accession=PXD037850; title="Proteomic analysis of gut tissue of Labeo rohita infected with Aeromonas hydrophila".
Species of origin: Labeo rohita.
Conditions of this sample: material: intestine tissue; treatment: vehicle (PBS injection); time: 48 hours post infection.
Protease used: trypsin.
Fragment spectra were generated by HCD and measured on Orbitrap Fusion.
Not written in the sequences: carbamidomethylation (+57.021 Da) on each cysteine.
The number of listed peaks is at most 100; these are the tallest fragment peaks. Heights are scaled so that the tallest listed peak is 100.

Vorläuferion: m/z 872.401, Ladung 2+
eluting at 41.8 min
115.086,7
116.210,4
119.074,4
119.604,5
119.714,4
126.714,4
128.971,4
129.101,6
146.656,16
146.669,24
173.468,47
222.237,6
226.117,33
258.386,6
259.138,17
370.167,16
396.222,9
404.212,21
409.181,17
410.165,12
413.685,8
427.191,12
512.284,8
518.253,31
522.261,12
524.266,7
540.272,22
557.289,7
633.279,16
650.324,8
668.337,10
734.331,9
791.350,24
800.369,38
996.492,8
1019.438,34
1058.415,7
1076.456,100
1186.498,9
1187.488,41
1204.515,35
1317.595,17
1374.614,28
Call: SGPQGLQGPMGTDGGP[Oxidation]GSK
Certainty: 0.99
Modified residues: oxidation on P16
Chemical formula: C70H114N22O28S
Share of listed intensity explained: 74%
Bond coverage: 11 of 18
Order not fixed by the main ion series: S1-G2, P3-Q4, P9-M10, P16-K19
Assignments: 129.10 -> y1-H2O, 226.12 -> internal PQ, 370.17 -> b4, 396.22 -> internal PQGL, 404.21 -> y4, 409.18 -> b5-H2O, 410.17 -> b5-NH3, 427.19 -> b5, 518.25 -> y6, 522.26 -> b6-H2O, 540.27 -> b6, 633.28 -> y7, 650.32 -> b7-H2O, 668.34 -> b7, 734.33 -> y8, 791.35 -> y9, 800.37 -> y17++, 1019.44 -> y11, 1076.46 -> y12, 1186.50 -> y13-H2O, 1187.49 -> y13-NH3, 1204.52 -> y13, 1317.60 -> y14, 1374.61 -> y15